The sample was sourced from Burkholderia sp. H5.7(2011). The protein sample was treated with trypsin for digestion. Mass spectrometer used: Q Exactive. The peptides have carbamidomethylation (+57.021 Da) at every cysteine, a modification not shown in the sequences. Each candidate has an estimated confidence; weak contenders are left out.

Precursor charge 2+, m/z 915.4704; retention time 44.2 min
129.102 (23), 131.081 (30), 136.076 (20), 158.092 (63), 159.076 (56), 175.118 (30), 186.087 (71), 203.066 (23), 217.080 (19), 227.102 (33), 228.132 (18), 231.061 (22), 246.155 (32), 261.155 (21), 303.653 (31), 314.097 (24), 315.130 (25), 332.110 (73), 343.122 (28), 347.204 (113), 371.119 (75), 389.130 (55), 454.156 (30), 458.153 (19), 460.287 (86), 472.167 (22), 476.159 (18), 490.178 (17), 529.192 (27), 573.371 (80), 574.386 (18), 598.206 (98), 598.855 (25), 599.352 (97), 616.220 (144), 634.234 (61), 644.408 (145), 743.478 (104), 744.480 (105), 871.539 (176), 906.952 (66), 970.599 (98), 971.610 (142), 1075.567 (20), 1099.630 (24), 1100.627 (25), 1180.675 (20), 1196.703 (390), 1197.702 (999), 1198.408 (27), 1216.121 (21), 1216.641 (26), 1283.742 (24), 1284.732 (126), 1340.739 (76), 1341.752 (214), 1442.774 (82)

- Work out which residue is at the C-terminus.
  R (arginine).

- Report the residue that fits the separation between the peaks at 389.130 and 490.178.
  The peaks are 101.048 apart, matching threonine (T) with residue mass 101.048.

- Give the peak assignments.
  1196.703 -> y11; 871.539 -> y8; 644.408 -> y6; 616.220 -> b7-18; 347.204 -> y3; 743.478 -> y7; 970.599 -> y9; 460.287 -> y4; 573.371 -> y5; 1340.739 -> y13; 371.119 -> b4-18; 332.110 -> TN[+0.9840]D internal; 906.952 -> p-17^2; 158.092 -> y1-17; 634.234 -> b7; 159.076 -> b2; 389.130 -> b4; 227.102 -> PE internal; 246.155 -> y2; 131.081 -> a2; 175.118 -> y1; 529.192 -> b6-18; 598.855 -> y11^2; 1100.627 -> y10 13C; 1283.742 -> y12; 1099.630 -> y10; 314.097 -> TN[+0.9840]D-18 internal; 203.066 -> N[+0.9840]D-28 internal; 231.061 -> N[+0.9840]D internal; 472.167 -> b5-18; 217.080 -> TN[+0.9840] internal; 228.132 -> VQ internal; 490.178 -> b5

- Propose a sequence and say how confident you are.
    GTN[+0.9840]DTGSPEVQVALLTAR (prob. 98%)

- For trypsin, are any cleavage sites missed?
  The peptide contains none.

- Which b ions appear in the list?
  b2, b4, b5 and b7.